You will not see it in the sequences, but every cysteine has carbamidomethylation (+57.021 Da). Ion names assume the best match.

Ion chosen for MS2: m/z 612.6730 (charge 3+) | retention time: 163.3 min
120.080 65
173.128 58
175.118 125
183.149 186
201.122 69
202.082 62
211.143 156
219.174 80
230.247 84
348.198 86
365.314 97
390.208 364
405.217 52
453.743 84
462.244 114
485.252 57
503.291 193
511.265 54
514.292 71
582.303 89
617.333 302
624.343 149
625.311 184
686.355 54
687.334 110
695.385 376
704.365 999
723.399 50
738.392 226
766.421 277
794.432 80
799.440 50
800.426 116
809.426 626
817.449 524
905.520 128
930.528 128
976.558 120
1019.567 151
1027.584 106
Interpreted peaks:
y1: 175.118
y3: 390.208
y4: 503.291
y5: 617.333
y6: 704.365
y7: 817.449
y8: 930.528
y9: 1027.584
y9++: 514.292
b4: 462.244
b5: 625.311
b6: 738.392
b7: 809.426
b7++: 405.217
b8++: 453.743
b9: 1019.567
y6-H2O: 686.355
y6-NH3: 687.334
y7-H2O: 799.440
y7-NH3: 800.426
LS-CO internal: 173.128
PL-CO internal: 183.149
LS internal: 201.122
SN internal: 202.082
PL internal: 211.143
HYLA internal: 485.252
PLHY internal: 511.265
PLHYLA internal: 695.385
Match: (carb)-APLHYLAPLLSNLSQR (confidence 99%)
Mods: carbamylation on the N-terminus
Theoretical neutral mass: 1835.0054 Da
Matched intensity: 81%
From protein: Protein HGH1 homolog (HGH1, Q9BTY7)
Stretches of unproven order: A1-H4, S14-Q15

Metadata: The sample derives from Homo sapiens. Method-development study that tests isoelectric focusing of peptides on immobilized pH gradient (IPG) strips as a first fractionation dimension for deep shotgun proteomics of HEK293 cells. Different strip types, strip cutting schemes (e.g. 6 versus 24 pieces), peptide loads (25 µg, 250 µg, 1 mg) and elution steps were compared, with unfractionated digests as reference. The sample: run type: fraction series; strain: HEK293; material: cells; dose: 1 mg peptide; fraction: 06. Digestion protease: trypsin. The method of fragmentation was HCD.